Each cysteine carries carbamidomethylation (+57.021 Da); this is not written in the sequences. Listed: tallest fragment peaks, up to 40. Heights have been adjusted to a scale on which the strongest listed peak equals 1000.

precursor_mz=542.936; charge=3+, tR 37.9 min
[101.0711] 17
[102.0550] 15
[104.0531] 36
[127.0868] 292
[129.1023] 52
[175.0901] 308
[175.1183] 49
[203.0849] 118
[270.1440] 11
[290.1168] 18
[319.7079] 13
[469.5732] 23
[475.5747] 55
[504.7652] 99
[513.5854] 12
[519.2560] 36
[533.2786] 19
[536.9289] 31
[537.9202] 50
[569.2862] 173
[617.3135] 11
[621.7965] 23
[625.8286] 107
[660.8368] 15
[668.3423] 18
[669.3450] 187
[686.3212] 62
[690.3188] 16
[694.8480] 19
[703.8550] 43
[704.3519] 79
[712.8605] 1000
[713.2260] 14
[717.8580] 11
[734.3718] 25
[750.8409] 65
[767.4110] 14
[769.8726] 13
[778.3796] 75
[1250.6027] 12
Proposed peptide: AMSSIEGAKERYER
Posterior probability: 99%
Molecular formula: C67H111N21O24S
Intensity explained: 76%
Observed mass: 1625.786 Da
Residues the ladder does not order: G7-E13
Annotated peaks:
[101.0711] 17 <none>
[102.0550] 15 <E immonium>
[104.0531] 36 <M immonium>
[127.0868] 292 <none>
[129.1023] 52 <none>
[175.0901] 308 <a2>
[175.1183] 49 <y1>
[203.0849] 118 <b2>
[270.1440] 11 <none>
[290.1168] 18 <b3>
[319.7079] 13 <none>
[469.5732] 23 <none>
[475.5747] 55 <y12 3+>
[504.7652] 99 <y8 2+>
[513.5854] 12 <none>
[519.2560] 36 <y13 3+>
[533.2786] 19 <none>
[536.9289] 31 <precursor-H2O 3+>
[537.9202] 50 <none>
[569.2862] 173 <y9 2+>
[617.3135] 11 <y10-NH3 2+>
[621.7965] 23 <none>
[625.8286] 107 <y10 2+>
[660.8368] 15 <y11-NH3 2+>
[668.3423] 18 <none>
[669.3450] 187 <y11 2+>
[686.3212] 62 <none>
[690.3188] 16 <none>
[694.8480] 19 <none>
[703.8550] 43 <y12-H2O 2+>
[704.3519] 79 <y12-NH3 2+>
[712.8605] 1000 <y12 2+>
[713.2260] 14 <none>
[717.8580] 11 <none>
[734.3718] 25 <none>
[750.8409] 65 <none>
[767.4110] 14 <none>
[769.8726] 13 <y13-NH3 2+>
[778.3796] 75 <y13 2+>
[1250.6027] 12 <none>

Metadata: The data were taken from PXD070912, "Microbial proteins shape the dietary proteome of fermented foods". For digestion, trypsin was used. Mass spectrometer: Orbitrap Exploris 480. Fragmentation method: HCD.